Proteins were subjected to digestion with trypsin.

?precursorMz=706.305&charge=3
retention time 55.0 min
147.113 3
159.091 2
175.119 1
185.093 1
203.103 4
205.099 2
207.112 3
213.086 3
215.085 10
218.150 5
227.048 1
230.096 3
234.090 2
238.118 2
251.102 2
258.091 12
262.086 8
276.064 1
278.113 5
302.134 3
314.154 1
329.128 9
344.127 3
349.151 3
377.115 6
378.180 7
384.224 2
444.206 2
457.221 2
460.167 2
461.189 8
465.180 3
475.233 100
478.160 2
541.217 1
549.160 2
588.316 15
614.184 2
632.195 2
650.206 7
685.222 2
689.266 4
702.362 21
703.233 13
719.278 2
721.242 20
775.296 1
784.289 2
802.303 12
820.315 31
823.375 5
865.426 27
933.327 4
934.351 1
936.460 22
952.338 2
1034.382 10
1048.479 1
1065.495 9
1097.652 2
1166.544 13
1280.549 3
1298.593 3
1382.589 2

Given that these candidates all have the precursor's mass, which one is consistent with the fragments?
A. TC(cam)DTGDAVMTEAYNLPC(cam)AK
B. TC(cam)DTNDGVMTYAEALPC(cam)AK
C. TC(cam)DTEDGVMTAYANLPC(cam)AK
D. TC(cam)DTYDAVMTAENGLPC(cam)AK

A (TC(cam)DTGDAVMTEAYNLPC(cam)AK).

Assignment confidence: firm, 99%
Labelled peaks:
- y1 +K, 147.11
- y2 +A, 218.15
- y3 +C(cam), 378.18
- y4 +P, 475.23
- y4(2+), 238.12
- y5 +L, 588.32
- y6 +N, 702.36
- y7 +Y, 865.43
- y8 +A, 936.46
- y9 +E, 1065.50
- y10 +T, 1166.54
- b2 +TC(cam), 262.09
- b3 +D, 377.12
- b4 +T, 478.16
- b6 +GD, 650.21
- b7 +A, 721.24
- b8 +V, 820.32
- y4-H2O, 457.22
- y9-NH3, 1048.48
- y11-NH3, 1280.55
- b6-H2O, 632.20
- b7-H2O, 703.23
- b8-H2O, 802.30
- b10-H2O, 1034.38
- a2, 234.09
- int. PC(cam)-CO, 230.10
- int. PC(cam), 258.09
- int. C(cam)D, 276.06
- int. YN, 278.11
- int. TEA, 302.13
- int. PC(cam)A, 329.13
- int. AYN, 349.15